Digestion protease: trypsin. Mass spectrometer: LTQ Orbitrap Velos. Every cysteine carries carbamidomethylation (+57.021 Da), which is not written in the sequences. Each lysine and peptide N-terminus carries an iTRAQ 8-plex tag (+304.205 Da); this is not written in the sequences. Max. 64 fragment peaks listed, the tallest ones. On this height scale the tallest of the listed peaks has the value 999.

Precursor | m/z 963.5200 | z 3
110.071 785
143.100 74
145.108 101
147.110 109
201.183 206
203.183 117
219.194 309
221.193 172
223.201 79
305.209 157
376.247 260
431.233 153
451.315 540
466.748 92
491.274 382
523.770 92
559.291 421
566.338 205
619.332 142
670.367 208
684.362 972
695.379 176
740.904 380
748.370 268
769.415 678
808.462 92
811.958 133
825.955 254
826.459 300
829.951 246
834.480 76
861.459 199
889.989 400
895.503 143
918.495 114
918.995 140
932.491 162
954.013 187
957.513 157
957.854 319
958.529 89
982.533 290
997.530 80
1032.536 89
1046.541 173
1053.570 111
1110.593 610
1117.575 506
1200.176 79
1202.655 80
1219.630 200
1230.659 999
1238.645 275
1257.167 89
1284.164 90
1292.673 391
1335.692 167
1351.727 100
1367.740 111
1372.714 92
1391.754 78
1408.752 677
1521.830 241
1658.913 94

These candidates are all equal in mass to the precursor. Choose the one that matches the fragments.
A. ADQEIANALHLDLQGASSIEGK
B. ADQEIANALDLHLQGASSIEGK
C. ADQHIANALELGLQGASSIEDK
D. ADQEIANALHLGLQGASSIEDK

Choice D (ADQEIANALHLGLQGASSIEDK).

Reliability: firm
Interpreted peaks:
imm H: 110.071
cleaved tag: 305.209
b1: 376.247
y1: 451.315
b2: 491.274
y2: 566.338
b3: 619.332
b10^2+: 684.362
y3: 695.379
b11^2+: 740.904
b4: 748.370
b12^2+: 769.415
y4: 808.462
b13^2+: 825.955
b13^2+ isotope: 826.459
y13^2+: 829.951
b5: 861.459
b14^2+: 889.989
y5: 895.503
b15^2+: 918.495
b15^2+ isotope: 918.995
b6: 932.491
b16^2+: 954.013
p-18^3+: 957.513
p-17^3+: 957.854
y6: 982.533
b17^2+: 997.530
b18-17^2+: 1032.536
b7: 1046.541
y7: 1053.570
y8: 1110.593
b8: 1117.575
b21^2+: 1219.630
b9: 1230.659
y9: 1238.645
y21^2+: 1257.167
y10: 1351.727
y11: 1408.752
y12: 1521.830
y13: 1658.913